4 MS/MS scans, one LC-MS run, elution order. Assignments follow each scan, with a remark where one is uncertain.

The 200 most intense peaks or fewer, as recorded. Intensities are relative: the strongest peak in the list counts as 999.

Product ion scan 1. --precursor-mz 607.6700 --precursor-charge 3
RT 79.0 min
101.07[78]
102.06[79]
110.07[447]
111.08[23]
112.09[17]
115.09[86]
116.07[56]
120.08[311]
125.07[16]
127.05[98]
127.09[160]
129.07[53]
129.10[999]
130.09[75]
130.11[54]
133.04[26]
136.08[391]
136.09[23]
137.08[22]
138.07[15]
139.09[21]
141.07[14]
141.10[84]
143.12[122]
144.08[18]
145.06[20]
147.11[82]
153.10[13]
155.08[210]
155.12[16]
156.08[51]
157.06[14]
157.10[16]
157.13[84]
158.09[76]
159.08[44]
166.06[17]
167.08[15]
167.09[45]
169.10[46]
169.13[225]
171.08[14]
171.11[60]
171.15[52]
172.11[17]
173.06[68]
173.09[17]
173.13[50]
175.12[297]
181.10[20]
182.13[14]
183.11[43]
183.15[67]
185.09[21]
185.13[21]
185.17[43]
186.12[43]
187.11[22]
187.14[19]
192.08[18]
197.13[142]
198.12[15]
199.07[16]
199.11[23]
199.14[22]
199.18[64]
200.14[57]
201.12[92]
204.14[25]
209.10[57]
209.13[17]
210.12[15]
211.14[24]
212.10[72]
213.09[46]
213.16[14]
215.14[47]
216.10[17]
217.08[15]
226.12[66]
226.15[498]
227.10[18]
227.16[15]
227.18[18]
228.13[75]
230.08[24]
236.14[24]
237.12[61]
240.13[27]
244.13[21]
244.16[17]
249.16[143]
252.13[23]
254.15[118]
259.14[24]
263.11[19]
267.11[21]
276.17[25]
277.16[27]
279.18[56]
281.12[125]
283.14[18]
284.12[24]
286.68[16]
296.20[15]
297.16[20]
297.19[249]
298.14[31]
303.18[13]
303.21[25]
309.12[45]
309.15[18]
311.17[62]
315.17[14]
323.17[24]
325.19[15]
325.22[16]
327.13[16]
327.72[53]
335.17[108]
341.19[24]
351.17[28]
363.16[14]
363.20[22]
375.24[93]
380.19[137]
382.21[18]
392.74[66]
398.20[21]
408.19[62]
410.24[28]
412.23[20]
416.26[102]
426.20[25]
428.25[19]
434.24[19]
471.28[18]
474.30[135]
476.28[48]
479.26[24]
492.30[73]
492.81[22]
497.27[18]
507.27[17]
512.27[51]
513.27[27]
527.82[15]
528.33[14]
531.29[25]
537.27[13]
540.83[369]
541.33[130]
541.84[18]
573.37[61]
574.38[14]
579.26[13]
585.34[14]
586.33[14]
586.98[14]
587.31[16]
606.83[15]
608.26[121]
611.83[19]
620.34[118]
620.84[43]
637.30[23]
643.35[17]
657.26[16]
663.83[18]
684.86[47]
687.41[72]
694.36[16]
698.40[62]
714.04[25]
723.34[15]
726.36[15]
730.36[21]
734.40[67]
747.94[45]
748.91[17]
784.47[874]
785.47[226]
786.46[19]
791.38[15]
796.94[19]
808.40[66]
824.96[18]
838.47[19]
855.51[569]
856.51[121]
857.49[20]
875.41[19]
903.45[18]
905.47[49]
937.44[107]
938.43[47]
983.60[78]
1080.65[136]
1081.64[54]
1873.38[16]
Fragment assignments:
175.12 y1
276.17 y2
375.24 y3
474.30 y4
573.37 y5
687.41 y6
784.47 y7
392.74 y7²⁺
855.51 y8
428.25 y8²⁺
983.60 y9
492.30 y9²⁺
1080.65 y10
540.83 y10²⁺
698.40 y13²⁺
747.94 y14²⁺
824.96 y16²⁺
173.06 b2
230.08 b3
327.13 b4
426.20 b5
158.09 y1-NH3
259.14 y2-NH3
309.12 b4-H2O
408.19 b5-H2O
723.34 b8-H2O
145.06 a2
398.20 a5
254.15 int GPV
283.14 int APN
296.20 int PVV
297.19 int PKA
311.17 int PNV
382.21 int APNV
410.24 int PNVV
512.27 int PVVTD
112.09 immonium R-NH3
492.81 y9²⁺ M+1
513.27 int PVVTD M+1
541.33 y10²⁺ M+1
541.84 y10²⁺ M+2
785.47 y7 M+1
856.51 y8 M+1
1081.64 y10 M+1
Candidate: GDGPVVTDPKAPNVVVTR, firm

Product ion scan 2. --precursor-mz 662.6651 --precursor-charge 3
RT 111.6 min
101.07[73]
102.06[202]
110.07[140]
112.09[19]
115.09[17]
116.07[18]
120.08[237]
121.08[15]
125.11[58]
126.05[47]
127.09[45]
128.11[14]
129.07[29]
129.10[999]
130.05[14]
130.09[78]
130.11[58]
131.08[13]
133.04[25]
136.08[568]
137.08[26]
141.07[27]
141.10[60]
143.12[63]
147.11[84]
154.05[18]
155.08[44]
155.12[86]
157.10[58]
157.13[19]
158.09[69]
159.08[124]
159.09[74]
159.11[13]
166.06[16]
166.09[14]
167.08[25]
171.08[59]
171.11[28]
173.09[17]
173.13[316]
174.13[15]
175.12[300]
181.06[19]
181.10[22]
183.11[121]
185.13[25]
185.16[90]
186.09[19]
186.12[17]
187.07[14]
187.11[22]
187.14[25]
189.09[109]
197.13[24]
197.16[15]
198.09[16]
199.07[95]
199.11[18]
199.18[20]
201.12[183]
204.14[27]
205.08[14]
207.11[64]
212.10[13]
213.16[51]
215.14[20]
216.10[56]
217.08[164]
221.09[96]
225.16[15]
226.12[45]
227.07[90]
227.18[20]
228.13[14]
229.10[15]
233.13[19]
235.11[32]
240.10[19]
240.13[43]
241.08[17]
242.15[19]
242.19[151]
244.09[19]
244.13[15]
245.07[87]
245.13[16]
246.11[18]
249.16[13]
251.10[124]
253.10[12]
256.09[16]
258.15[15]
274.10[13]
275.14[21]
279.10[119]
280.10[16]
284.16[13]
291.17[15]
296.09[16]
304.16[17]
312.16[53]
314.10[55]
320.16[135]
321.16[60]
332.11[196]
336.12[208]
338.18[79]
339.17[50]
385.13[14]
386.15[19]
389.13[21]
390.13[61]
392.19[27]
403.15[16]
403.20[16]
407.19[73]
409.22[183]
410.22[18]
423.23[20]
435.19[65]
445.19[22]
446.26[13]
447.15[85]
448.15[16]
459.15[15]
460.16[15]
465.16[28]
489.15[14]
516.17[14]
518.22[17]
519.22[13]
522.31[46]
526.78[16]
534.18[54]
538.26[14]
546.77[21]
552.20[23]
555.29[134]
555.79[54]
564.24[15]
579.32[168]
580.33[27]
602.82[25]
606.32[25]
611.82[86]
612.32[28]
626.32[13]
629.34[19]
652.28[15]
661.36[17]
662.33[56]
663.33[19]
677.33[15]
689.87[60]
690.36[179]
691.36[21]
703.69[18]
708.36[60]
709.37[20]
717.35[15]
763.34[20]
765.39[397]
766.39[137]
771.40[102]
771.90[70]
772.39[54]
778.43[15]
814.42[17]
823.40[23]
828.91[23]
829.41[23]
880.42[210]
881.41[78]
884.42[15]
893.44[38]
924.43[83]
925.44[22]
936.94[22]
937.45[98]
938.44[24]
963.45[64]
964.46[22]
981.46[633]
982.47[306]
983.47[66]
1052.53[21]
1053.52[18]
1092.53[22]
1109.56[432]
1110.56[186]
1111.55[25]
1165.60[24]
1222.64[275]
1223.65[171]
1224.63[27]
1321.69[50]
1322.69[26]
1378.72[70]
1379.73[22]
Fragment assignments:
579.32 y5
765.39 y7
880.42 y8
981.46 y9
1109.56 y10
555.29 y10²⁺
1222.64 y11
611.82 y11²⁺
1321.69 y12
1378.72 y13
689.87 y13²⁺
771.40 y14²⁺
828.91 y15²⁺
893.44 y16²⁺
936.94 y17²⁺
201.12 b2
445.19 b4
963.45 y9-H2O
1092.53 y10-NH3
546.77 y10-NH3²⁺
602.82 y11-H2O²⁺
884.42 y16-H2O²⁺
183.11 b2-H2O
312.16 b3-H2O
173.13 a2
242.15 int GIA
314.10 int SED-H2O
320.16 int YGV
332.11 int SED
336.12 int DYG
403.15 int TDEG
435.19 int DYGV
465.16 int EDYG
102.06 immonium E
112.09 immonium R-NH3
136.08 immonium Y
137.08 immonium Y M+1
174.13 a2 M+1
555.79 y10²⁺ M+1
580.33 y5 M+1
612.32 y11²⁺ M+1
766.39 y7 M+1
829.41 y15²⁺ M+1
964.46 y9-H2O M+1
982.47 y9 M+1
983.47 y9 M+2
1110.56 y10 M+1
1223.65 y11 M+1
1322.69 y12 M+1
1379.73 y13 M+1
Candidate: LSEDYGVLKTDEGIAYRG, good

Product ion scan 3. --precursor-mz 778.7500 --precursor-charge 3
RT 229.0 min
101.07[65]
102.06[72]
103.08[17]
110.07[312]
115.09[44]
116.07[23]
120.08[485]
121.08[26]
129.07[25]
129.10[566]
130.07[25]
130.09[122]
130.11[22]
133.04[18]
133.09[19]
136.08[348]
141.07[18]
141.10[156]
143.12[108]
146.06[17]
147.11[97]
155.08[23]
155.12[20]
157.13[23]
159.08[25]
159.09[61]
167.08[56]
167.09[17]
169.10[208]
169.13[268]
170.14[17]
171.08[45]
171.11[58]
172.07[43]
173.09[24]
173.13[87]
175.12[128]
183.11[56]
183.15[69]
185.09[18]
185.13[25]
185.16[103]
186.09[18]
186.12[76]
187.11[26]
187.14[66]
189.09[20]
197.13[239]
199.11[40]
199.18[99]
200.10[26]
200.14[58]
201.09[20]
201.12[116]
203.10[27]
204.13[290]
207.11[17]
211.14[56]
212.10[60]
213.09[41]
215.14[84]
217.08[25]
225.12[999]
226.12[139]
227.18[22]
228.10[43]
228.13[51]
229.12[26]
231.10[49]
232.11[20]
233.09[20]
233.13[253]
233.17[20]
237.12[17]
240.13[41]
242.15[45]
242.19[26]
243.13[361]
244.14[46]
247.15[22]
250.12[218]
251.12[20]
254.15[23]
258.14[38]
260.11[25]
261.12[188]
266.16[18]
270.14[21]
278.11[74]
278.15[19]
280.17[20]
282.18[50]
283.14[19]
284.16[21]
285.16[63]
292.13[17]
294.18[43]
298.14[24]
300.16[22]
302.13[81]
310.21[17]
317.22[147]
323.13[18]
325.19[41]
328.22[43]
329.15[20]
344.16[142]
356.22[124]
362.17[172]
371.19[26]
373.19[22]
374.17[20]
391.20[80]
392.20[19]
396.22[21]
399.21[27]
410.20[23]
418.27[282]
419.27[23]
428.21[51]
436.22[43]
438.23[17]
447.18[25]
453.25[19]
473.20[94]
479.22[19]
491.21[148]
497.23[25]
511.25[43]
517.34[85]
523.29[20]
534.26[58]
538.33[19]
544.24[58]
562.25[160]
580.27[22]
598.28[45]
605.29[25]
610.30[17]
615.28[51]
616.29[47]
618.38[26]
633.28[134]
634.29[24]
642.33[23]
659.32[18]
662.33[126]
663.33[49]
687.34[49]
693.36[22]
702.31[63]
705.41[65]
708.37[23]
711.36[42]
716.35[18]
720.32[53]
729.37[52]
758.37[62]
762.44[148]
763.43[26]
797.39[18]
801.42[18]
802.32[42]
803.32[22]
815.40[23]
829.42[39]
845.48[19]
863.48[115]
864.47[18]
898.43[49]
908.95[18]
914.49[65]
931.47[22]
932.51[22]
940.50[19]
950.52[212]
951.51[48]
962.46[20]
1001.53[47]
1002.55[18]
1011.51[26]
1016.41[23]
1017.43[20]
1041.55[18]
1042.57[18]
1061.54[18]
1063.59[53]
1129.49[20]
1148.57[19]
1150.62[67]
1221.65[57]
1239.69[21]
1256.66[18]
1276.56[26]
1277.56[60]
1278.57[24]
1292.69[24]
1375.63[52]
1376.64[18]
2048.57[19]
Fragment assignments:
204.13 y2
317.22 y3
418.27 y4
517.34 y5
618.38 y6
705.41 y7
762.44 y8
863.48 y9
950.52 y10
1063.59 y11
1150.62 y12
1221.65 y13
1292.69 y14
243.13 b2
356.22 b3
186.12 y2-H2O
187.11 y2-NH3
201.12 y4-NH3²⁺
845.48 y9-H2O
932.51 y10-H2O
225.12 b2-H2O
102.06 a1
215.14 a2
328.22 a3
294.18 int PVP
302.13 int TEA
310.21 int LPV
344.16 int PYT-H2O
362.17 int PYT
491.21 int PYTE
562.25 int PYTEA
633.28 int PYTEAA
687.34 int PVPYTE
136.08 immonium Y
244.14 b2 M+1
419.27 y4 M+1
634.29 int PYTEAA M+1
951.51 y10 M+1
Candidate: [+42.0106]-SLLPVPYTEAASLSTGSTVTIKG, firm

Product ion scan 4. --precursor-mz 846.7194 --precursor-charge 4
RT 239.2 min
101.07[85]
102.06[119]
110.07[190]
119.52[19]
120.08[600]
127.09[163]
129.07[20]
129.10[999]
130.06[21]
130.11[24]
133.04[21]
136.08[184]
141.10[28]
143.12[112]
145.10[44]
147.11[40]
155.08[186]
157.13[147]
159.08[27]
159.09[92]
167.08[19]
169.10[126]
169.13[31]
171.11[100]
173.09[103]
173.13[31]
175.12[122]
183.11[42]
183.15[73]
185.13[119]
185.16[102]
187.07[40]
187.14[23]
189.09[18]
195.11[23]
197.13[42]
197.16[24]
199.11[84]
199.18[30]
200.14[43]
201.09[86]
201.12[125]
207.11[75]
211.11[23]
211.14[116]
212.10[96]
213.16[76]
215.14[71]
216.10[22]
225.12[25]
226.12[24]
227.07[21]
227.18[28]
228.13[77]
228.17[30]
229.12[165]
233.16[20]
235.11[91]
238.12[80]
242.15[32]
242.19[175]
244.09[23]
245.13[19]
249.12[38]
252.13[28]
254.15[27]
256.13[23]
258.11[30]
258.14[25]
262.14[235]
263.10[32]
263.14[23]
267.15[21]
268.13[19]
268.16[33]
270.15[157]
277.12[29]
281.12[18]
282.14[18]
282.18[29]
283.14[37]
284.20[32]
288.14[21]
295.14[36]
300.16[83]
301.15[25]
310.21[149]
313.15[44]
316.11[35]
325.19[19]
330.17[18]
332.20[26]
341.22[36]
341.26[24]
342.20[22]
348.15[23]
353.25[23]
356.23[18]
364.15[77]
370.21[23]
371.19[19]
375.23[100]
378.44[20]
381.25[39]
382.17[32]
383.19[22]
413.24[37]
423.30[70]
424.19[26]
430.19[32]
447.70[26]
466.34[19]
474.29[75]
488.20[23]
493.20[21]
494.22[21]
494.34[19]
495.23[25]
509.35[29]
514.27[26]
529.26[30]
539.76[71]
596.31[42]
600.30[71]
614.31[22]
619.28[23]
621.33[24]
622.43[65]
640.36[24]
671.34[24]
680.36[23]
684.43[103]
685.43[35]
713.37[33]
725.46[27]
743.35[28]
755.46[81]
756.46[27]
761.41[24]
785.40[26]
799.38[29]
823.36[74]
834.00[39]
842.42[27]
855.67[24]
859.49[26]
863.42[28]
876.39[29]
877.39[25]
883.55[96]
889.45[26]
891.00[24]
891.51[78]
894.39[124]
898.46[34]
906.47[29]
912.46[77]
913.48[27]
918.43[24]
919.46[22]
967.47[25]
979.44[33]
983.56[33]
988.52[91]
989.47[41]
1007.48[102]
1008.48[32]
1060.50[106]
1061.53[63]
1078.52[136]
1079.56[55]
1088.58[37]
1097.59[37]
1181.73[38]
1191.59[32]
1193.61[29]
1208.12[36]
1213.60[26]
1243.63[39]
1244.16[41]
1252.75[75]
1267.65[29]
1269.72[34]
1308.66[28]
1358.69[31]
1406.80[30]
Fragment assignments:
262.14 y2
375.23 y3
474.29 y4
684.43 y6
755.46 y7
883.55 y8
1181.73 y11
1252.75 y12
891.00 y17²⁺
155.08 b2
212.10 b3
313.15 b4
823.36 b8
894.39 b9
1007.48 b10
1078.52 b11
1191.59 b12
295.14 b4-H2O
382.17 b5-H2O
876.39 b9-H2O
989.47 b10-H2O
1060.50 b11-H2O
127.09 a2
238.12 int PGT-H2O
242.15 int VAA
256.13 int PGT
282.18 int APL
284.20 int AIV
300.16 int VEA
310.21 int PLV
332.20 int FAL
341.26 int VLK
342.20 int IVE
348.15 int EFA
371.19 int EVAA
381.25 int APLV
413.24 int AIVE
423.30 int PLVL
424.19 int FEF
430.19 int N[+0.9840]GKE
495.23 int FEFA
101.07 immonium Q
102.06 immonium E
120.08 immonium F
685.43 y6 M+1
756.46 y7 M+1
877.39 b9-H2O M+1
1008.48 b10 M+1
Candidate: GPGTSFEFALAIVEALN[+0.9840]GKEVAAQVKAPLVLKD, fair; or GPGTSFEFALAIVEALNGKEVAAQVKAPLVLKD via the M+1 peak, speculative
A deamidated peptide is hard to tell from a heavier isotope of the unmodified one.

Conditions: The sample analysed here came from Homo sapiens. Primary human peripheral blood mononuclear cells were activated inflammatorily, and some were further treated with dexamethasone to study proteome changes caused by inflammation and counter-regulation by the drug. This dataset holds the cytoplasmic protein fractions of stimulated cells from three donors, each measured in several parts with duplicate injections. Cytoplasmic protein fraction of PBMCs, tryptic digestion, shotgun LC-MS/MS on a Q Exactive. The fragments were produced by HCD.